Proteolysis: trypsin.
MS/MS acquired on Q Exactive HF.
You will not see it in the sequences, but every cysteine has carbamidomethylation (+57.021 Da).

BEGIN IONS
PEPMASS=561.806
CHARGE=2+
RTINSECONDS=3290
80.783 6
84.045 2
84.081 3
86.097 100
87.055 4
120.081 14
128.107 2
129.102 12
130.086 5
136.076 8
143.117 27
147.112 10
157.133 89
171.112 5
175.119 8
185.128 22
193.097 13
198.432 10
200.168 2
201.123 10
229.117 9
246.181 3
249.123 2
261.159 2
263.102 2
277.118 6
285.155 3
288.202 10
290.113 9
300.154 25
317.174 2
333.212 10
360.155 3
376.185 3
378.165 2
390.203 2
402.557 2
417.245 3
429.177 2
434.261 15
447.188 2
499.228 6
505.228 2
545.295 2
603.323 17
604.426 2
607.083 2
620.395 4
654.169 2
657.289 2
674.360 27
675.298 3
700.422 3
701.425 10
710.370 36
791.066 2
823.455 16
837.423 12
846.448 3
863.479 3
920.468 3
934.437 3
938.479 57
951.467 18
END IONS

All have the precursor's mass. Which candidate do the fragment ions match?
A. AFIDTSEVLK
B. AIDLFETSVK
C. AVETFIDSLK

B, AIDLFETSVK. How many b and y ions match? 1 for A, 9 for B and 4 for C.

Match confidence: 99%
Peak labels:
147.11 → y1
246.18 → y2
333.21 → y3
434.26 → y4
710.37 → y6
823.46 → y7
938.48 → y8
185.13 → b2
300.15 → b3
129.10 → y1-H2O
130.09 → y1-NH3
545.30 → y5-H2O
920.47 → y8-H2O
157.13 → a2
201.12 → int. ID-CO
229.12 → int. ID
249.12 → int. FE-CO
261.16 → int. LF
277.12 → int. FE
360.16 → int. FET-H2O
376.19 → int. DLF
378.17 → int. FET
390.20 → int. LFE
505.23 → int. DLFE
84.05 → Imm-E-H2O
84.08 → Imm-K-NH3
86.10 → Imm-L/I
120.08 → Imm-F
Probably mixed in: GINYAWELR/2 at m/z 561.29, with b2 171.11, y1 175.12, b3 285.16, y2 288.20, y3 417.25, y4 603.32, y5 674.36, y6 837.42, y7 951.47